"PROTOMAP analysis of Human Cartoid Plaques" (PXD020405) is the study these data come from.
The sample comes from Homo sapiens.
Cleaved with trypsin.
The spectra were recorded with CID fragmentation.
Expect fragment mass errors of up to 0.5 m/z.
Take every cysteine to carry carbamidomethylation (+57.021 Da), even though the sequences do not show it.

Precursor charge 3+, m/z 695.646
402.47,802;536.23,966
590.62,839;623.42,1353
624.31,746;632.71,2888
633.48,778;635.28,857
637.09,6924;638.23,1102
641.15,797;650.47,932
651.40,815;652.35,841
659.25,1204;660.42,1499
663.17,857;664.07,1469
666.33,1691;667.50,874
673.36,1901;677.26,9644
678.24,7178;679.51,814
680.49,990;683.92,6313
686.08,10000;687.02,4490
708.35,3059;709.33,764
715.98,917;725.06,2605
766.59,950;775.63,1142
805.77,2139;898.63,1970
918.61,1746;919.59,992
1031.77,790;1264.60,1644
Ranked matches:
- GTLSVM(ox)EDSAQEIATCNSR, 0.60
Marked peaks: {"536.23": "y4", "637.09": "y5", "708.35": "y6", "1264.60": "b12", "632.71": "b12(2+)", "725.06": "b14(2+)", "775.63": "b15(2+)", "898.63": "y16-H2O(2+)", "680.49": "b13-H2O(2+)", "715.98": "b14-H2O(2+)", "766.59": "b15-H2O(2+)", "638.23": "y5 isotope", "709.33": "y6 isotope"}